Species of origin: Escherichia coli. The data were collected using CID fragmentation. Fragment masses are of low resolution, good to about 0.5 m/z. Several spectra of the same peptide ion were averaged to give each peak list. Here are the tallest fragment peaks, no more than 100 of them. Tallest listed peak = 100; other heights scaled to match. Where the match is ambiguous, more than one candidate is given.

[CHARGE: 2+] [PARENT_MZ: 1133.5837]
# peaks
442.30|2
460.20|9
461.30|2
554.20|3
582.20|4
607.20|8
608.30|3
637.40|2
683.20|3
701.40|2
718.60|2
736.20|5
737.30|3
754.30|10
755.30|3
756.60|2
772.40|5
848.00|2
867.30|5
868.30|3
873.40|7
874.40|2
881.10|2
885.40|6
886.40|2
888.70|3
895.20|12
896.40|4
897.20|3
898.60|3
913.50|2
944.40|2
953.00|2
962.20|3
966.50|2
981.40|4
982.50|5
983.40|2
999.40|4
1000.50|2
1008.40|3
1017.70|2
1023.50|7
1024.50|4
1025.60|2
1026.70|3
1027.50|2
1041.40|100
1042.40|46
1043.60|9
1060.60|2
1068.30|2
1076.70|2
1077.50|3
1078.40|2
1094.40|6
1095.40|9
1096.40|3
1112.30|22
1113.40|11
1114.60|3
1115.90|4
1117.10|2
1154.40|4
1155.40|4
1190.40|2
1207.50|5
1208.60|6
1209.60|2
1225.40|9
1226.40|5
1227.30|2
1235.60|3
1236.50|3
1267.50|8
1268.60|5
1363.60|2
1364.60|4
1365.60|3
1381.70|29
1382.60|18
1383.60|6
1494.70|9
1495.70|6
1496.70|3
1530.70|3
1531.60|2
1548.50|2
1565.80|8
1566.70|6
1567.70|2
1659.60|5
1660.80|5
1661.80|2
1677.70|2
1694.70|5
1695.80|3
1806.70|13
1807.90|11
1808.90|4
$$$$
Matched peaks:
  460.20 y4
  607.20 y5 +F
  736.20 y6 +E
  873.40 y7 +H
  944.40 y8 +A
  1041.40 y9 +P
  1154.40 y10 +L
  1267.50 y11 +L
  1381.70 y12 +N
  1494.70 y13 +I
  1565.80 y14 +A
  1694.70 y15 +E
  772.40 b7
  885.40 b8 +I
  999.40 b9 +N
  1112.30 b10 +L
  1225.40 b11 +L
  1530.70 b14 +PAH
  1806.70 b16 +EF
  1363.60 y12-H2O
  1364.60 y12-NH3
  554.20 b5-H2O
  683.20 b6-H2O
  754.30 b7-H2O
  867.30 b8-H2O
  981.40 b9-H2O
  982.50 b9-NH3
  1094.40 b10-H2O
  1095.40 b10-NH3
  1207.50 b11-H2O
  1208.60 b11-NH3
  461.30 y4 M+1
  608.30 y5 M+1
  737.30 y6 M+1
  755.30 b7-H2O M+1
  868.30 b8-H2O M+1
  874.40 y7 M+1
  886.40 b8 M+1
  983.40 b9-NH3 M+1
  1000.50 b9 M+1
  1042.40 y9 M+1
  1096.40 b10-NH3 M+1
  1113.40 b10 M+1
  1155.40 y10 M+1
  1209.60 b11-NH3 M+1
  1226.40 b11 M+1
  1268.60 y11 M+1
  1365.60 y12-NH3 M+1
  1382.60 y12 M+1
  1495.70 y13 M+1
  1531.60 b14 M+1
  1566.70 y14 M+1
  1695.80 y15 M+1
Proposed peptides:
  TLEEVEAINLLPAHEFPTDK - 0.99
Elemental formula: C102H160N24O34; Monoisotopic mass: 2265.1529 Da; Intensity explained: 74%; Residues whose order the peaks leave open: T1-V5, P17-K20